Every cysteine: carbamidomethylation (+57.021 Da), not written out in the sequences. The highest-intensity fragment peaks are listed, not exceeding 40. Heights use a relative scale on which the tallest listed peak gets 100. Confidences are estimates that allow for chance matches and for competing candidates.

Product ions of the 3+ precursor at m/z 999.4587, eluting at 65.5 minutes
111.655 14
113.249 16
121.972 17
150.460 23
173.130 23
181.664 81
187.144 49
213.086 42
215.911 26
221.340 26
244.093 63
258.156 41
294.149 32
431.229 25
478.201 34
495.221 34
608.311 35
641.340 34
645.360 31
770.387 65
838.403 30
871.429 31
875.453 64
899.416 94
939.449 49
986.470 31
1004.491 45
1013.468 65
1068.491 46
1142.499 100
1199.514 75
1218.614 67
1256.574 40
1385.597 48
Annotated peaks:
int EGG 244.093
b2 258.156
y2 294.149
y4-64 431.229
y4-17 478.201
y4 495.221
y5 608.311
b6 641.340
y6-64 645.360
b7 770.387
y7 838.403
a8 871.429
y8-64 875.453
b8 899.416
y8 939.449
y9-64 1004.491
b10 1013.468
y9 1068.491
b11 1142.499
b12 1199.514
b13 1256.574
b14 1385.597
Match: RTPASQEEGGEGGEETVTIETETLNSM(ox)K (almost certain, 99%)
Formula: C120H198N34O53S
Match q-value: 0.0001
Protein match: Chaperone protein HtpG (htpG, P9WMJ7)
Organism: Mycobacterium tuberculosis
Observed mass: 2995.354 Da
Order taken from the database: R1-T2, P3-Q6, E15-I19, E22-T23, N25-S26, M27-K28

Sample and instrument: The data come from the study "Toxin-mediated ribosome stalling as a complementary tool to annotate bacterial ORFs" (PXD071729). This sample is of Mycobacterium tuberculosis H37Rv origin. For digestion, trypsin was used. Mass spectrometer: Orbitrap Eclipse.